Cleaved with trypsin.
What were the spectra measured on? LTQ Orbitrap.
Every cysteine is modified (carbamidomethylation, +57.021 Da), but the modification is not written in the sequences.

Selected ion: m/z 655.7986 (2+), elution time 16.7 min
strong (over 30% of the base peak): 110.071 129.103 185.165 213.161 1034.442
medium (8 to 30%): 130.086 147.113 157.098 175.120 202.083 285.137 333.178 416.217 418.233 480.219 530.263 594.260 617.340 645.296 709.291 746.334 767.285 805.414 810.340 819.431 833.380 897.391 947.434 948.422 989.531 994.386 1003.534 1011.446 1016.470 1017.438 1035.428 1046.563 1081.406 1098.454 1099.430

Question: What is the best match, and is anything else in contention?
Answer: VLSNSTDNM[+15.9949]GEK
ID confidence: 0.99
Lower-ranked matches: -

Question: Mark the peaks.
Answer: 185.165 [a2] | 1034.442 [y10-CH4SO] | 129.103 [y1-H2O] | 213.161 [b2] | 1035.428 [b10] | 1098.454 [y10] | 810.340 [y7] | 746.334 [y7-CH4SO] | 594.260 [y5] | 147.113 [y1] | 709.291 [y6] | 1017.438 [b10-H2O] | 333.178 [y3] | 202.083 [internal SN] | 480.219 [y4] | 530.263 [y5-CH4SO] | 416.217 [y4-CH4SO] | 1081.406 [y10-NH3] | 994.386 [y9-NH3] | 130.086 [y1-NH3]

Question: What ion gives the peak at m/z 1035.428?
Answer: The ion b10 gives the peak at m/z 1035.428; it corresponds to the first 10 residues (VLSNSTDNMG), charge 1+.

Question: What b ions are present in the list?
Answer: b2 and b10.

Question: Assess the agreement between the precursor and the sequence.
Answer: Calculation gives m/z 655.7983, hence an error of +0.5 ppm.

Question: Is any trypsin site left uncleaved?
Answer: No missed cleavages.